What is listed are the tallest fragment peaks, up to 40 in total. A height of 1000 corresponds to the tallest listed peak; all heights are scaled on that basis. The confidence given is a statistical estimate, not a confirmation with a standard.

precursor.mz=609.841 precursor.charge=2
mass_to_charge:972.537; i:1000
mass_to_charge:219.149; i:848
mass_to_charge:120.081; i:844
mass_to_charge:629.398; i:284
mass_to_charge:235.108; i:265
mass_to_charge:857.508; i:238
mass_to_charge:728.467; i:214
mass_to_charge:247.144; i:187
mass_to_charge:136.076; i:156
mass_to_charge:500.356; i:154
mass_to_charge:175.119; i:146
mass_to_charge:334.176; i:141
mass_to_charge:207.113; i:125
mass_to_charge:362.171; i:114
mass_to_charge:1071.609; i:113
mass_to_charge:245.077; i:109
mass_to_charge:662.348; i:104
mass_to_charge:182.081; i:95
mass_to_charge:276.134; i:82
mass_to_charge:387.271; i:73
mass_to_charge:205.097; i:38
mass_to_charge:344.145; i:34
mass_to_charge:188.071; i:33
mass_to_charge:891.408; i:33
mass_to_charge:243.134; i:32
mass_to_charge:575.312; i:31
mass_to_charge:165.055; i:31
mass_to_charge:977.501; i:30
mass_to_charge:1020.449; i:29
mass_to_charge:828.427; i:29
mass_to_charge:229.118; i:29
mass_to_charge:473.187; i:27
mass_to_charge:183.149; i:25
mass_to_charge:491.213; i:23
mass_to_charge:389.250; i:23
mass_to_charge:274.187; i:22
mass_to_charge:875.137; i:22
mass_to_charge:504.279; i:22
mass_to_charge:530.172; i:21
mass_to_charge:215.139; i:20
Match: FVDEVEILVR
Confidence in the match: 99%
Modified residues: none; Formula: C56H91N13O17; Calculated mass: 1217.6656 Da; Share of listed intensity explained: 80%; Cleavages seen: 9 of 9; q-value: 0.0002; Protein match: Magnesium-protoporphyrin IX monomethyl ester anaerobic oxidative cyclase (THSYN_31385, A0A2K8UIS9); Protein's organism: Candidatus Thiodictyon; Measured neutral mass: 1217.667 Da
Marked peaks:
mz,ion
120.081,imm(F)
175.119,y1
215.139,int EI-28
219.149,a2
229.118,int EV
243.134,int EI
245.077,int DE
247.144,b2
274.187,y2
334.176,a3
344.145,int VDE
362.171,b3
387.271,y3
473.187,int DEVE
491.213,b4
500.356,y4
629.398,y5
728.467,y6
857.508,y7
972.537,y8
1071.609,y9

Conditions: Organism(s): Candidatus Thiodictyon syntrophicum str. Cad16. Purple sulfur bacterium str. Cad16T cultures were incubated in dialysis bags in the Lake Cadagno chemocline for three months. Samples were taken during day (light) and night (dark) to compare the proteome by label-free quantitative proteomics. Sample conditions: strain: Cad16T; genome: GCA_002813775.1; material: cells from in situ dialysis bag culture; medium: autotrophic Pfennig's medium II; setting: Lake Cadagno chemocline, in situ. Protein cleavage by trypsin. Acquired on Q Exactive with HCD.